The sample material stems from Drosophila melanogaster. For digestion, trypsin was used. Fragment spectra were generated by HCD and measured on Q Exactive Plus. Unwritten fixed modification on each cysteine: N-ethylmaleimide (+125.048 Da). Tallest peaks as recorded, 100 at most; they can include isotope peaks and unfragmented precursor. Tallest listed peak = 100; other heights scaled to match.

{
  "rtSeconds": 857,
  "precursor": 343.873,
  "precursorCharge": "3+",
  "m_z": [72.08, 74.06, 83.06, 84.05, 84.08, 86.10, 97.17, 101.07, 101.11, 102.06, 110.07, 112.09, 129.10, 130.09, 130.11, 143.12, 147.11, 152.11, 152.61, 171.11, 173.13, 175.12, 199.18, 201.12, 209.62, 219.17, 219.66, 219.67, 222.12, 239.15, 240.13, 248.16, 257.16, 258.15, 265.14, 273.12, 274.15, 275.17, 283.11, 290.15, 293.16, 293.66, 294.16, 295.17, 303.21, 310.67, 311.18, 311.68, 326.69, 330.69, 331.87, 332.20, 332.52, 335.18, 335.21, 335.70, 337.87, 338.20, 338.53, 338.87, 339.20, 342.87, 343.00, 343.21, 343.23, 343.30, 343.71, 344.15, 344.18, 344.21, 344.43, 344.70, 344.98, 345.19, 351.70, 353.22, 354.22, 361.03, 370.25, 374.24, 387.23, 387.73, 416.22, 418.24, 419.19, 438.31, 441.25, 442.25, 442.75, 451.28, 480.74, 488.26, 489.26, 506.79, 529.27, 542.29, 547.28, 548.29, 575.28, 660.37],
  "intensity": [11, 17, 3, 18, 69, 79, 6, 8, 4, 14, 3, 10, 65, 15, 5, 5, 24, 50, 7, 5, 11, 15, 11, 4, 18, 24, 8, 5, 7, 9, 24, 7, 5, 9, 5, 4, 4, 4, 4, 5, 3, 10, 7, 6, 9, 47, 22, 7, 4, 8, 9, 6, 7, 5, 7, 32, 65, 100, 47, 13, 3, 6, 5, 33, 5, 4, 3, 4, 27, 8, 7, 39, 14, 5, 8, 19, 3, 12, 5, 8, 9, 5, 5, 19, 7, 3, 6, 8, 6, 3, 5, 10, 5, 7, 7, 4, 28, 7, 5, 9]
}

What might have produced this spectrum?
QKIIEDRK
How sure: confident, 99%

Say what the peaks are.
precursor-NH3³⁺ = 338.20; Imm-L/I = 86.10; Imm-K-NH3 = 84.08; y1-H2O = 129.10; precursor-H2O³⁺ = 337.87; y2²⁺ = 152.11; precursor-NH3³⁺ isotope = 338.53; y4 = 547.28; b2-NH3 = 240.13; y1 = 147.11; b3-NH3 = 353.22; y3 = 418.24; Imm-E-H2O = 84.05; y3²⁺ = 209.62; y1²⁺ = 74.06; y1-NH3 = 130.09; Imm-E = 102.06; precursor-NH3³⁺ 2nd isotope = 338.87; Imm-R-NH3 = 112.09; y2 = 303.21; y6²⁺ = 387.23; y5 = 660.37; b2-H2O = 239.15; b7²⁺ = 442.25; a1 = 101.07; y5²⁺ = 330.69; y4-H2O = 529.27; y4 isotope = 548.29; y2²⁺ isotope = 152.61; b3 = 370.25; y4-H2O²⁺ = 265.14; y1-H2O isotope = 130.11; b2 = 257.16; y6²⁺ isotope = 387.73; y4²⁺ = 274.15; Imm-K = 101.11; precursor-NH3³⁺ 3rd isotope = 339.20; b3-NH3 isotope = 354.22; y7²⁺ = 451.28

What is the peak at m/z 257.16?
You are looking at b2 at m/z 257.16, which corresponds to the first 2 residues (QK), charge 1+.

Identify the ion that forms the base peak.
The annotation at m/z 338.20 is precursor-NH3³⁺, which stands for the whole peptide after loss of ammonia.